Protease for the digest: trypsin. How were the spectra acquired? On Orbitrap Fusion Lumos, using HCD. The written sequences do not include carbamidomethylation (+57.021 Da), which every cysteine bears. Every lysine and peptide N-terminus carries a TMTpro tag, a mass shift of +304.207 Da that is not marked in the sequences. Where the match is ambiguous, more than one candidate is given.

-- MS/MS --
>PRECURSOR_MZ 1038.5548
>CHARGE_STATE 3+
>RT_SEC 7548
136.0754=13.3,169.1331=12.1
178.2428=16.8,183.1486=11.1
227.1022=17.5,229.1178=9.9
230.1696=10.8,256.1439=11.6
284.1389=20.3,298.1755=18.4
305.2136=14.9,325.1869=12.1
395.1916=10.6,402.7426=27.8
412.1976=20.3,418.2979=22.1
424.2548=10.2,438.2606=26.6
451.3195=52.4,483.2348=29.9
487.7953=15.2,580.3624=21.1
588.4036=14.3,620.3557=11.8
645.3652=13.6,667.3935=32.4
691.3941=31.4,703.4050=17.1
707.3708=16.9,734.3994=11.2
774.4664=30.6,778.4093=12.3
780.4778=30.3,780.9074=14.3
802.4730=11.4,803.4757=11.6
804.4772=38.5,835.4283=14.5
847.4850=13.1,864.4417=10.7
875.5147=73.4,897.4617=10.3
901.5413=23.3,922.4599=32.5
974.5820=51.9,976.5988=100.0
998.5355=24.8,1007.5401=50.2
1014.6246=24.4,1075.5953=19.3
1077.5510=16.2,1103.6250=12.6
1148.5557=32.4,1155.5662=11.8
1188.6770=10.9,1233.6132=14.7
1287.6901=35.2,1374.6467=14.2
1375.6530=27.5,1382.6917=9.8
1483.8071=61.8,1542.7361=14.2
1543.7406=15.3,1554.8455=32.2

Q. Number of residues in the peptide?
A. 23 residues.

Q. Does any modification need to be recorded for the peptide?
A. No, there is none to report.

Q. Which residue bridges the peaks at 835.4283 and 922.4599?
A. They sit 87.0316 apart, and that matches serine (S) (residue mass 87.0320).

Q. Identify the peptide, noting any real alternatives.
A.
1) CLEAGSPEPEPAPWQALPVLSEK	almost certain

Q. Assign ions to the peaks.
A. 305.21 cleaved tag, 395.19 PEPA internal, 412.20 PWQ internal, 451.32 y1, 483.23 APWQ internal, 580.36 y2, 667.39 y3, 707.37 b3, 778.41 b4, 780.48 y4, 835.43 b5, 922.46 b6, 976.60 y6, 1148.56 b8, 1374.65 b10, 1542.74 b12, 1543.74 b12 13C

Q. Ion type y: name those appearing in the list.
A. y1, y2, y3, y4 and y6.